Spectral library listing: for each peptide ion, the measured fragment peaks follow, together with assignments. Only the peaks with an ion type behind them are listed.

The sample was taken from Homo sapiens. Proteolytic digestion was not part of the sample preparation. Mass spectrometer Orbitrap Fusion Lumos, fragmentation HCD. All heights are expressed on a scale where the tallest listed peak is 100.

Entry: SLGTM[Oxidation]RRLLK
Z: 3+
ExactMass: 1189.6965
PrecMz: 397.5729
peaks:
129.102 17 y_1-18
130.086 3 y_1-17
147.113 5 y_1
173.129 83 a_2
201.123 5 b_2
240.134 1 b_3-18
260.197 1 y_2
368.562 3 y_9(3+)
463.798 100 y_8-64(2+)
467.288 2 y_7(2+)
486.791 3 y_8-18(2+)
487.286 8 y_8-17(2+)
495.798 59 y_8(2+)
520.341 18 y_9-64(2+)
529.381 1 y_4
543.333 1 y_9-18(2+)
543.828 1 y_9-17(2+)
552.340 11 y_9(2+)
Assignment confidence: 99%